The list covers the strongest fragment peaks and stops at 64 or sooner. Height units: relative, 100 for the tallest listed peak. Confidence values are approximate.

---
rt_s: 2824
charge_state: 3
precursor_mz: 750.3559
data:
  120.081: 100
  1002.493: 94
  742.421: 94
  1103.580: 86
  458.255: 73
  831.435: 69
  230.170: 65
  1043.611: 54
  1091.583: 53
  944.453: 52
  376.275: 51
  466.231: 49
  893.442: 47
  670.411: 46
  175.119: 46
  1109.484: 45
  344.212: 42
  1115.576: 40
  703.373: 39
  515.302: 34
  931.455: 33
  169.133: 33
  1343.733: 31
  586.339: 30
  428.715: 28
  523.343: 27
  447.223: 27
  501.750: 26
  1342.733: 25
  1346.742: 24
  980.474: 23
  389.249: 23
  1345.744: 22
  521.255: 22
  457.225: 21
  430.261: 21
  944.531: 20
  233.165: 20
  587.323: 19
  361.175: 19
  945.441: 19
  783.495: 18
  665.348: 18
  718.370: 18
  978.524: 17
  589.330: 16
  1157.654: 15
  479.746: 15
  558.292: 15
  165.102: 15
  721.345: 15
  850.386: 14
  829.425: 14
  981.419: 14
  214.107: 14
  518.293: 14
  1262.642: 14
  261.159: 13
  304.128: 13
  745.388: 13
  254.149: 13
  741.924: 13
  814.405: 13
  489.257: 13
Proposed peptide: (+229.16)-DVAAQDDPVGAMETMWQR (confidence 90%)
Modified residues: a TMT 6/10/11-plex tag on the N-terminus | Formula: C92[13C]4H150N25[15N]O32S2 | Theoretical neutral mass: 2248.0455 Da | Bond coverage: 10 of 17 | Protein match: Gamma-glutamyl phosphate reductase (proA, A0ABX6NCR7) | Species: Oceanidesulfovibrio marinus | Neutral mass: 2248.046 Da | Order not fixed by the main ion series: D1-A3, Q5-D6, P8-V9, G10-A11, T14-M15, W16-Q17
Annotation:
175.119 → y1
230.170 → whole tag
361.175 → y5 2+
489.257 → y3
515.302 → b3
586.339 → b4
721.345 → y5
829.425 → b6
850.386 → y6
944.453 → b7
981.419 → y7
1109.484 → y9

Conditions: The sample was taken from Oceanidesulfovibrio marinus. The sample: run type: fraction series; strain: CS1; material: cells. Peptides were generated by digestion with trypsin. Acquisition: HCD on Q Exactive Plus.